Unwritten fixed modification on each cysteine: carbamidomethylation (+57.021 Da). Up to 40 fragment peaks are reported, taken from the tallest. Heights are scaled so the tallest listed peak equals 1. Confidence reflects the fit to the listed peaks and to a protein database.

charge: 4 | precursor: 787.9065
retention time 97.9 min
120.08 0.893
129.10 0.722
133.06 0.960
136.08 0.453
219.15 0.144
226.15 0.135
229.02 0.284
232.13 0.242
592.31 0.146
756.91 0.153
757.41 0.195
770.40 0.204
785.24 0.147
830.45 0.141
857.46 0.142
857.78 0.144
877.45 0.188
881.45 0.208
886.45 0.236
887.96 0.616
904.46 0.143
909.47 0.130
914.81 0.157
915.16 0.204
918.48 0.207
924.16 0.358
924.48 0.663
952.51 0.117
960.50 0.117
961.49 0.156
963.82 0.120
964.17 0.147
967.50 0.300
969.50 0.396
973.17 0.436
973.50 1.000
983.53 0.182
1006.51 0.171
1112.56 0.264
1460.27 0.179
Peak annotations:
m/z 133.06: y1 +N
m/z 232.13: y2 +V
m/z 983.53: y8
m/z 1112.56: y9 +E
m/z 226.15: b2 +KP
m/z 756.91: b14^2
m/z 830.45: b15^2 +F
m/z 887.96: b16^2 +D
m/z 592.31: b16^3
m/z 969.50: b17^2 +Y
m/z 886.45: b23^3
m/z 924.16: b24^3 +L
m/z 973.17: b25^3 +F
m/z 960.50: b17-18^2
m/z 120.08: imm(F)
m/z 136.08: imm(Y)
m/z 757.41: b14^2 iso1
m/z 973.50: b25^3 iso1
Putative peptide: KPYVDGKGRELPTAFDYVEFTRSLFVN - probable, 90%
PTMs: none
Molecular formula: C146H218N36O42
Calculated mass: 3147.6029 Da
Mass error: -1.9 ppm
Matched intensity: 59%
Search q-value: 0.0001
Taxon: Homo sapiens
Precursor neutral mass: 3147.597 Da
Order not shown by the fragments: K1-P2, Y3-A14, F20-S23

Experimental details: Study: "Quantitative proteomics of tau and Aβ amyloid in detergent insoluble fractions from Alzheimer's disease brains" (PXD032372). Sample: Homo sapiens. Recorded for this sample: material: frontal cortex; clinical group: Alzheimer's disease. The proteins had been digested by Lys-N. Note that the data were acquired on Orbitrap Eclipse with HCD fragmentation.